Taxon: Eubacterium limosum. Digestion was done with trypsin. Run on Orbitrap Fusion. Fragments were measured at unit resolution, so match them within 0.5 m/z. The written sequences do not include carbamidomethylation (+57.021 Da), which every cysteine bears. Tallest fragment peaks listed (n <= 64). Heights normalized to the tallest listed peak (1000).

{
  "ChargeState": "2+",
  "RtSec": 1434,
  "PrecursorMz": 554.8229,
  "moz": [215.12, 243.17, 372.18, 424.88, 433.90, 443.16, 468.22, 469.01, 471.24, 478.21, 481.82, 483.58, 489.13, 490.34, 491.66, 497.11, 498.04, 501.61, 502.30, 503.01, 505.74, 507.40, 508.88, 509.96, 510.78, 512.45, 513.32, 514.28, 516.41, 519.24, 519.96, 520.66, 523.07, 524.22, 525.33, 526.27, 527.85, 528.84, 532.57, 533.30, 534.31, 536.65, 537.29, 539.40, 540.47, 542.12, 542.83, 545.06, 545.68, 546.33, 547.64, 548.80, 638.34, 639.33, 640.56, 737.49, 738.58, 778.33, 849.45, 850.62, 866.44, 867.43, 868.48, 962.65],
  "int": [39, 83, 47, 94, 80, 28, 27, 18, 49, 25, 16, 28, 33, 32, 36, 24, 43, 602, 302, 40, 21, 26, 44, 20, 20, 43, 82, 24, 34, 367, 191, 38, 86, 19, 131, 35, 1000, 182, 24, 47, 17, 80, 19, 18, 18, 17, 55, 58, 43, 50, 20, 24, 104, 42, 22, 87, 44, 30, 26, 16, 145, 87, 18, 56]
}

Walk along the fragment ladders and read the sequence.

The precursor is at m/z 554.8229, its charge is 2+, and its neutral mass is 1107.631 Da.

y fragments, read from the C-terminus, starting with one water and one proton (19.018):
y(n) 468.22: +449.20 = an unassigned stretch
y(n) 525.33: +57.11 = G
y(n) 638.34: +113.01 = L/I
y(n) 737.49: +99.15 = V
y(n) 866.44: +128.95 = E
Subtract the last y ion from the whole peptide (MH+): 242.20 = a mass that would fit E + L/I, or K/Q + N

b ladder from the N-terminus, baseline proton = 1.007:
b2 243.17: +242.16 = a mass that would fit E + L/I, or K/Q + N
b3 372.18: +129.01 = E
b4 471.24: +99.06 = V
b(n) 778.33: +307.09 = a mass that would fit C(+57.02) + F, or C(+57.02) + M(+15.99)
b(n) 962.65: +184.32 = a mass that would fit A + L/I, or P + S
Whole peptide (MH+, less water) minus the last b ion: 127.98 = K/Q

Across the two ladders, b 778.33 to the complement of y 468.22: 136.90 = H

Reading, N- to C-terminus: {242.16}EVLGH{184.32}(K/Q) (unresolved stretches are given as masses). Leu and Ile weigh the same, so both are written L.

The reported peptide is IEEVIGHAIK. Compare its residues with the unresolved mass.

242.16 = IE (calculated 242.127)
184.32 = AI (calculated 184.121)
Calculated mass 1107.629 Da; observed 1107.631 Da.

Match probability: 99%
Annotated peaks: 215.12 a(2); 243.17 b(2); 372.18 b(3); 424.88 y(8)-H2O++; 433.90 y(8)++; 468.22 y(4); 471.24 b(4); 525.33 y(5); 526.27 y(5) isotope; 638.34 y(6); 639.33 y(6) isotope; 737.49 y(7); 738.58 y(7) isotope; 778.33 b(7); 866.44 y(8); 867.43 y(8) isotope; 962.65 b(9)